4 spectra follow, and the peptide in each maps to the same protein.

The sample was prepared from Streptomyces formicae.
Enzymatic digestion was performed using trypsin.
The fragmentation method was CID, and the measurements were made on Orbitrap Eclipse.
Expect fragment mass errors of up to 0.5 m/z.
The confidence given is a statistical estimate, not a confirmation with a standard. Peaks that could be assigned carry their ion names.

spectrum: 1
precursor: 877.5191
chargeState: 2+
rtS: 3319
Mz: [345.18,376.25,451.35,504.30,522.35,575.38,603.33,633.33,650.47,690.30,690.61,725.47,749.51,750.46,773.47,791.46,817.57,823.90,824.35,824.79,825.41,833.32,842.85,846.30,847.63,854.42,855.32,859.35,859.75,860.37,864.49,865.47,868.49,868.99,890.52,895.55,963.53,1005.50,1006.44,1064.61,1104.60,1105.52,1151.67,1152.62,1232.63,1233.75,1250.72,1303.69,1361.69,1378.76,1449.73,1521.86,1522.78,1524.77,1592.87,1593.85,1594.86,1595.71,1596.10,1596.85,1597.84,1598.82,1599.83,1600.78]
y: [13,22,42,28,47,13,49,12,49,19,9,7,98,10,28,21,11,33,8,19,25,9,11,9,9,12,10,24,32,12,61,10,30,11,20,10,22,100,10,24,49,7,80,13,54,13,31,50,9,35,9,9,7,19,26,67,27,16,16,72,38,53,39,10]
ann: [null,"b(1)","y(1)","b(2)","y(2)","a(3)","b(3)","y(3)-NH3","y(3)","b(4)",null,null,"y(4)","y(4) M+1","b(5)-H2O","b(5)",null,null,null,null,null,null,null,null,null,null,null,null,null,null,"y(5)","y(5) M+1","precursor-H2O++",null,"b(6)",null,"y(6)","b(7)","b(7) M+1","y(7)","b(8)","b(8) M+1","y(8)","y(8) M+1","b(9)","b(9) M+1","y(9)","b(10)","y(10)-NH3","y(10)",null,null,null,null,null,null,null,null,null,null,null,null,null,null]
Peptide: (+304.21)-AQVSTVDVQAK(+304.21)
Assignment confidence: 99%

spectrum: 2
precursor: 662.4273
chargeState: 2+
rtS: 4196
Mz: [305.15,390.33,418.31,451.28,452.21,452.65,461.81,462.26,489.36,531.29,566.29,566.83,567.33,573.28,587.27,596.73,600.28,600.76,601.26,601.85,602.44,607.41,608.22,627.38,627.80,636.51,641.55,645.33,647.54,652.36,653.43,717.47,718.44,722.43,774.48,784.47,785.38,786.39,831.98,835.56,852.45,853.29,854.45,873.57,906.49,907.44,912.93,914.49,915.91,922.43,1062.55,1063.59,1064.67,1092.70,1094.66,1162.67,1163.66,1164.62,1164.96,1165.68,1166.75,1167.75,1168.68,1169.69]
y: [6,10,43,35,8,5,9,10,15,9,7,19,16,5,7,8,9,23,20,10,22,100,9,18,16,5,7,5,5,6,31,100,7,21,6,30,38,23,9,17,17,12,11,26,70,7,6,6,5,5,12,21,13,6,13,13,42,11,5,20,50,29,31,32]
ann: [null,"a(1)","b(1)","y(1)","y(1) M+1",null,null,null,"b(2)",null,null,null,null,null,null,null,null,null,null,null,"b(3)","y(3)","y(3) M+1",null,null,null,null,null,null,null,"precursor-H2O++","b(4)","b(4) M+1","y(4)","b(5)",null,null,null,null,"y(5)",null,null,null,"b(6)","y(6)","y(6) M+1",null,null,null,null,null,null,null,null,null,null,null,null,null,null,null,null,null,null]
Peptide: (+304.21)-IALDGVK(+304.21)
Assignment confidence: 99%

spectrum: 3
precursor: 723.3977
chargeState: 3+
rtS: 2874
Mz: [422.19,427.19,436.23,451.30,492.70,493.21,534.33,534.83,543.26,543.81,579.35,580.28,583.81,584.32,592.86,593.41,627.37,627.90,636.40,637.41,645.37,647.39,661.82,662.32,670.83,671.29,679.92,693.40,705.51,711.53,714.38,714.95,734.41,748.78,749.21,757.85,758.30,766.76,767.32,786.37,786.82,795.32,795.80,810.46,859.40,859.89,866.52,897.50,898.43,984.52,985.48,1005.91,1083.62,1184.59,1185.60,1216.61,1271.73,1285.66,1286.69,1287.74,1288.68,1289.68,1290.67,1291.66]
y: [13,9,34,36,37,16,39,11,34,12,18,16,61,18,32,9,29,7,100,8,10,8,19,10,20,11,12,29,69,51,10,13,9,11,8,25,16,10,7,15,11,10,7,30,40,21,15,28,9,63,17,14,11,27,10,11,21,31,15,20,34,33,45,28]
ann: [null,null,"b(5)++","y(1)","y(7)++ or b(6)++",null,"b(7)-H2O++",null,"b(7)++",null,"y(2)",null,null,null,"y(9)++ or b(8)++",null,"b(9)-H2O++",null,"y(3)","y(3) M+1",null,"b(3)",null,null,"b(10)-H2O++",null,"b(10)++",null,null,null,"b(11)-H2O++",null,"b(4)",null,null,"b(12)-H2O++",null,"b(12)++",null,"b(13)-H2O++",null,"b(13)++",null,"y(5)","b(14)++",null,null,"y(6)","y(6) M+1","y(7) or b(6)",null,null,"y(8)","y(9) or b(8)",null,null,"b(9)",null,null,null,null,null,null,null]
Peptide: (+304.21)-DVQSHITVSSSSGQK(+304.21)
Assignment confidence: 99%

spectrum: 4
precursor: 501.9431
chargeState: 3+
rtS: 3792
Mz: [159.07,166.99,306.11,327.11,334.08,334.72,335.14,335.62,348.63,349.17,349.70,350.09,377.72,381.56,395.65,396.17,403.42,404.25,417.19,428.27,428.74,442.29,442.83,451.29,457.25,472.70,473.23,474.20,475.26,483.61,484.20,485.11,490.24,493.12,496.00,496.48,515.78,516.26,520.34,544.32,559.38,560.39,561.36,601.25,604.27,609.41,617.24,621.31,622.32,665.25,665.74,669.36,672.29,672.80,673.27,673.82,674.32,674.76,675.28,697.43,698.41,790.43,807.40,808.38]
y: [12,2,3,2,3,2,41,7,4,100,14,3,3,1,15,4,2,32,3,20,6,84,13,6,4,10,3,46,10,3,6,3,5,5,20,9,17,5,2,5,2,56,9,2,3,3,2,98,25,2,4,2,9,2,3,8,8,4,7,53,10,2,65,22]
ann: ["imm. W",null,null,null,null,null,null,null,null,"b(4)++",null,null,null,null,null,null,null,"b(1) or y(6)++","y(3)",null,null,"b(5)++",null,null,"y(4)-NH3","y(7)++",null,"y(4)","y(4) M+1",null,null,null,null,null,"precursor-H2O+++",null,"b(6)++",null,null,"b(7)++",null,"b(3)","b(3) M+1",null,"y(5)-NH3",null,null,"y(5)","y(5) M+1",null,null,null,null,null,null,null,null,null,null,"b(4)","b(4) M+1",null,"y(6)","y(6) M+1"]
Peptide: (+304.21)-VVGHWFGNQR
Assignment confidence: 99%

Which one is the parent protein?
Putative lipoprotein (KY5_3401, A0A291Q9P6).

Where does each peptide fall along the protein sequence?
DVQSHITVSSSSGQK (175-189), VVGHWFGNQR (190-199), IALDGVK (218-224), AQVSTVDVQAK (244-254).

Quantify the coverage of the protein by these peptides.
In residues: 43 of 405, or 11%.